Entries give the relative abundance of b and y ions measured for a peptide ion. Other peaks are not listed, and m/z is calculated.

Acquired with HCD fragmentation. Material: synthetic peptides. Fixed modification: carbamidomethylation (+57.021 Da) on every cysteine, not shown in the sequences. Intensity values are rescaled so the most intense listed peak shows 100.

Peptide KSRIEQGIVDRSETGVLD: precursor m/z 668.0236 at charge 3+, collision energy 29
(134.045, 6) y1
(247.129, 25) y2
(371.714, 1) b6++
(372.235, 1) b3
(400.225, 1) b7++
(456.767, 3) b8++
(504.266, 1) y5
(506.301, 1) b9++
(602.314, 1) y11++
(614.362, 2) b5
(641.865, 1) b11++
(685.381, 1) b12++
(749.902, 3) b13++
(799.442, 1) b7
(800.426, 3) b14++
(828.937, 57) b15++
(876.442, 1) y8
(878.471, 100) b16++
(912.526, 1) b8
(935.013, 8) b17++
(991.469, 1) y9
(1090.537, 2) y10
(1126.621, 1) b10

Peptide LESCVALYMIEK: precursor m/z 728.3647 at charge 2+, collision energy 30
(147.113, 10) y1
(243.134, 64) b2
(276.155, 14) y2
(330.166, 11) b3
(389.239, 16) y3
(490.197, 6) b4
(520.280, 24) y4
(563.785, 3) y9++
(589.265, 1) b5
(607.301, 2) y10++
(660.302, 3) b6
(683.343, 34) y5
(796.427, 35) y6
(867.464, 100) y7
(936.450, 2) b8
(966.533, 50) y8
(1067.490, 1) b9
(1126.563, 20) y9
(1213.596, 79) y10
(1342.638, 8) y11

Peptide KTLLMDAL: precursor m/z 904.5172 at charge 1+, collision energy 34
(132.102, 5) y1
(203.139, 14) y2
(230.150, 40) b2
(318.166, 13) y3
(343.234, 63) b3
(449.206, 19) y4
(456.318, 100) b4
(562.291, 13) y5
(587.359, 90) b5
(675.375, 6) y6
(702.385, 98) b6
(773.423, 52) b7
(776.422, 3) y7

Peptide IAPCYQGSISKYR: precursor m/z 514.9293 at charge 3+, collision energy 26
(175.119, 1) y1
(185.128, 14) b2
(233.642, 1) y3++
(277.158, 2) y4++
(333.700, 1) y5++
(338.182, 2) y2
(405.727, 1) y7++
(466.277, 2) y3
(469.756, 1) y8++
(551.288, 8) y9++
(553.309, 7) y4
(631.303, 13) y10++
(666.393, 2) y5
(679.830, 100) y11++
(715.348, 10) y12++
(753.425, 1) y6
(810.447, 5) y7
(938.505, 3) y8
(1101.569, 4) y9
(1261.599, 1) y10

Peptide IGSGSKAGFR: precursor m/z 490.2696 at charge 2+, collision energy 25
(171.113, 8) b2
(175.119, 13) y1
(258.145, 5) b3
(361.701, 10) y7++
(379.209, 9) y3
(405.217, 57) y8++
(433.728, 100) y9++
(450.246, 15) y4
(530.293, 5) b6
(578.341, 13) y5
(601.330, 5) b7
(658.352, 3) b8
(665.373, 7) y6
(722.394, 5) y7
(805.420, 5) b9
(809.426, 11) y8
(866.448, 15) y9

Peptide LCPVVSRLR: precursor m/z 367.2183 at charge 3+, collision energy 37
(175.119, 44) y1
(266.172, 3) y4++
(274.122, 8) b2
(288.203, 12) y2
(315.706, 15) y5++
(365.240, 27) y6++
(413.767, 100) y7++
(444.304, 2) y3
(493.782, 9) y8++
(531.336, 14) y4
(630.405, 26) y5
(729.473, 15) y6
(812.445, 1) b7
(826.526, 1) y7

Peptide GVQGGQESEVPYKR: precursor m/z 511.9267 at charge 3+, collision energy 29
(157.097, 23) b2
(175.119, 9) y1
(282.169, 11) y4++
(285.156, 11) b3
(331.703, 9) y5++
(342.177, 3) b4
(396.224, 2) y6++
(439.740, 17) y7++
(466.277, 2) y3
(504.261, 15) y8++
(563.330, 46) y4
(568.291, 6) y9++
(596.801, 17) y10++
(625.312, 100) y11++
(662.398, 9) y5
(680.331, 21) b13++
(689.341, 64) y12++
(791.441, 4) y6
(878.473, 11) y7
(1007.516, 4) y8

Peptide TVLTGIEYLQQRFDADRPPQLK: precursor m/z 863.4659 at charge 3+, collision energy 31
(147.113, 5) y1
(201.123, 98) b2
(260.197, 2) y2
(314.207, 19) b3
(369.735, 4) y6++
(415.255, 8) b4
(462.767, 3) y8++
(472.277, 5) b5
(582.361, 9) y5
(671.865, 4) y11++
(714.403, 3) b7
(735.894, 5) y12++
(738.462, 22) y6
(799.924, 15) y13++
(856.466, 14) y14++
(924.526, 13) y8
(937.997, 33) y15++
(1002.518, 52) y16++
(1004.018, 5) b17++
(1039.553, 3) y9
(1059.061, 20) y17++
(1087.571, 85) y18++
(1138.095, 100) y19++
(1186.621, 12) y10
(1194.637, 93) y20++

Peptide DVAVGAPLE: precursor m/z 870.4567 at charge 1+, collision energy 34
(148.060, 1) y1
(215.103, 15) b2
(261.145, 16) y2
(286.140, 27) b3
(358.197, 100) y3
(385.208, 3) b4
(429.234, 8) y4
(442.230, 10) b5
(486.256, 1) y5
(513.267, 5) b6
(585.324, 1) y6
(610.320, 1) b7
(656.361, 1) y7

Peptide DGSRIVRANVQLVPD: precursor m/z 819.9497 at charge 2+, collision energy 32
(134.045, 2) y1
(231.098, 20) y2
(330.166, 3) y3
(534.799, 4) b10++
(598.828, 10) b11++
(655.370, 22) b12++
(704.905, 47) b13++
(753.431, 11) b14++
(762.436, 100) y14++